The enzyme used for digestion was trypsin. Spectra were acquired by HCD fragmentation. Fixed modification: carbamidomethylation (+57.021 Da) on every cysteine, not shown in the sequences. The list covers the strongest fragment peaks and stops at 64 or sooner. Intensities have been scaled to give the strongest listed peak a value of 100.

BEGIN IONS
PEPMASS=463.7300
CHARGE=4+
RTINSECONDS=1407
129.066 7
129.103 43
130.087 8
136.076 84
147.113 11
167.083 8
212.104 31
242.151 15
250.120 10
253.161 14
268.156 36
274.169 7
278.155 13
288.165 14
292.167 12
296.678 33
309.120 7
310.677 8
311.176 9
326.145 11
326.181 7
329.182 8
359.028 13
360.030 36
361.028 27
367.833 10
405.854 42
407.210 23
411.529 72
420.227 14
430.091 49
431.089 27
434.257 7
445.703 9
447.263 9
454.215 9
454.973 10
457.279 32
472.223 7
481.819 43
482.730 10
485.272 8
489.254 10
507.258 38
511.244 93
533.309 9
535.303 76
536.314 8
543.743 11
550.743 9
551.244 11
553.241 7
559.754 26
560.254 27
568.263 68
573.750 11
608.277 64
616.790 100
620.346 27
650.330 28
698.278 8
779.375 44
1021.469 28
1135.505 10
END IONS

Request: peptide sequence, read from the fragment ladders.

Since the precursor at m/z 463.7300 has charge 4+, its neutral mass is 1850.891 Da.

y ladder as read from the C-terminus, with water plus a proton (19.018) as the base:
y1 147.113: +128.095 = K
y2 278.155: +131.042 = M
y3 434.257: +156.102 = R
y4 535.303: +101.046 = T
y5 650.330: +115.027 = D
y6 779.375: +129.045 = E
y? 1021.469: +242.094 = a gap (could be N + Q, in either order)
y? 1135.505: +114.036 = N
Delta mass, final y ion to intact peptide (MH+): 716.39 = a gap, not read here

b fragments, read from the N-terminus, starting with one proton (1.007):
b2 292.167: +291.160 = a gap (could be K + Y, in either order)
b3 420.227: +128.060 = Q
b4 533.309: +113.082 = L/I
b5 620.346: +87.037 = S

Joining the ladders at b 620.346 and y 1135.505: 97.05 = P

Combined: {291.160}QLSPN{242.094}EDTRMK. These steps give only the mass of each gap. I and L are not distinguished.

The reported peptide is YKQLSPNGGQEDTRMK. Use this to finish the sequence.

Gap 291.160 -> YK (291.158)
Gap 242.094 -> GGQ (242.102)
The peptide's calculated mass is 1850.894 Da.

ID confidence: good
Fragment ions: y1-H2O = 129.103, y1-NH3 = 130.087, immonium Y = 136.076, y1 = 147.113, int(PN) = 212.104, int(QL) = 242.151, y4++ = 268.156, y2 = 278.155, b2 = 292.167, b5++ = 310.677, int(PNGG) = 326.145, int(QLS) = 329.182, y11+++ = 411.529, b3 = 420.227, y3 = 434.257, y7-NH3++ = 445.703, y7++ = 454.215, int(KQLS) = 457.279, y8++ = 482.730, y9++ = 511.244, b4 = 533.309, y4 = 535.303, y10-NH3++ = 559.754, y10-NH3++ isotope = 560.254, y10++ = 568.263, y11-NH3++ = 608.277, y11++ = 616.790, b5 = 620.346, y5 = 650.330, y6 = 779.375, y9 = 1021.469, y10 = 1135.505